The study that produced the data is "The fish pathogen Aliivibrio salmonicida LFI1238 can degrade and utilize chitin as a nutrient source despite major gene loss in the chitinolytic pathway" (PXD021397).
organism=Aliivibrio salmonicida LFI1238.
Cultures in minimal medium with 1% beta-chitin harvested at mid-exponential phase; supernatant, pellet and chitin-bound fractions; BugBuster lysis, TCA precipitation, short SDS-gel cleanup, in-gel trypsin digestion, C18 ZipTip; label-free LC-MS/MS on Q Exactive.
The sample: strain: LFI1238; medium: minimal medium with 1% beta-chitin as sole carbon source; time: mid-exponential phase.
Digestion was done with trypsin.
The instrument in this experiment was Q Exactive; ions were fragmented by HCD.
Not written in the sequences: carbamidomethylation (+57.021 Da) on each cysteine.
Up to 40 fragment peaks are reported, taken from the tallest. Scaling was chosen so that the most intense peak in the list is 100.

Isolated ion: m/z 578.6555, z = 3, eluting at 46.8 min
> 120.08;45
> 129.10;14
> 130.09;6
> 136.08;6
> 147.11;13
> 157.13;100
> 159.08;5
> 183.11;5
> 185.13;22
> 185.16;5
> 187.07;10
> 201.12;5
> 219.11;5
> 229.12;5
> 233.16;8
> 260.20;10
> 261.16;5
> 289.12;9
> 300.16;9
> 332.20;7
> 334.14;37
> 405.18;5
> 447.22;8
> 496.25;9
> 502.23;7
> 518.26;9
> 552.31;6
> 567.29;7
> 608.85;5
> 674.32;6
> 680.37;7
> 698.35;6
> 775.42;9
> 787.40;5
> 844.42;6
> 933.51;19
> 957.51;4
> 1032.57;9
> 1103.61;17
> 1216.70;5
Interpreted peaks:
147.11  y1 +K
260.20  y2 +I
933.51  y8
1032.57  y9 +V
1103.61  y10 +A
552.31  y10++
1216.70  y11 +I
608.85  y11++
775.42  y14++ +DAF
185.13  b2 +AI
300.16  b3 +D
518.26  b5 +AF
129.10  y1-H2O
130.09  y1-NH3
157.13  a2
159.08  internal-DA-CO
187.07  internal-DA
201.12  internal-ID-CO
219.11  internal-AF
229.12  internal-ID
233.16  internal-FI-CO
261.16  internal-FI
332.20  internal-AFI
334.14  internal-DAF
447.22  internal-IDAF
120.08  Imm-F
Suggested sequence: AIDAFIAVGKDMEIIK, probability 99%
Mods: none | Elemental formula: C79H132N18O23S | Error: +0.8 ppm | Bonds covered: 8 of 15 | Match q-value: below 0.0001 | Protein: 2-amino-3-ketobutyrate coenzyme A ligase (kbl, B6ESA3) | Taxon: Aliivibrio salmonicida | Order not shown by the fragments: A1-I2, A4-F5, G9-I14